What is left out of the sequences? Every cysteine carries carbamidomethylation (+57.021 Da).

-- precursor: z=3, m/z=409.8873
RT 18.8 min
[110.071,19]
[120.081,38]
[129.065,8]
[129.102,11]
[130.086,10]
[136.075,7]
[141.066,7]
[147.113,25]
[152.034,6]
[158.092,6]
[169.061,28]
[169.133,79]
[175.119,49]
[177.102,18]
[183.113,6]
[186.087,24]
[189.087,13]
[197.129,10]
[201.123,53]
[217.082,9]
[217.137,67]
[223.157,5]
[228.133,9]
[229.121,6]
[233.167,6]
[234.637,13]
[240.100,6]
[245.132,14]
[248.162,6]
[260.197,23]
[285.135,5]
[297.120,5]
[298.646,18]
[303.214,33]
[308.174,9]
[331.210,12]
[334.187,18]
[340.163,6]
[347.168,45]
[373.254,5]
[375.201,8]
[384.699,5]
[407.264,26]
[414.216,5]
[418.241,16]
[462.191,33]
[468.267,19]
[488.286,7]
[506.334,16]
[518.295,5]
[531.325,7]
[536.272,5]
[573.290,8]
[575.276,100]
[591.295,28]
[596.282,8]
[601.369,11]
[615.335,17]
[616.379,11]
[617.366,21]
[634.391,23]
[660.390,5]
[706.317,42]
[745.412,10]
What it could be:
- HESGKGTLRN(deam)K [less likely]
- DTSKNQFFLK [less likely]
Neutral mass: 1226.640 Da
Identified fragments, assuming the first:
- 110.071: immonium H
- 129.102: y1-H2O
- 130.086: y1-NH3
- 147.113: y1
- 298.646: b6^2
- 308.174: y5-NH3^2
- 340.163: b7-H2O^2
- 418.241: y3
- 531.325: y4
- 596.282: b6

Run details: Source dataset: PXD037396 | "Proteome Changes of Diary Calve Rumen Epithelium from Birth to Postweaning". The sample comes from Bos taurus. Conditions of this sample: strain: Holstein; material: rumen epithelium. Digestion of the proteins employed trypsin. Fragmentation was carried out by HCD, with Q Exactive HF as the instrument.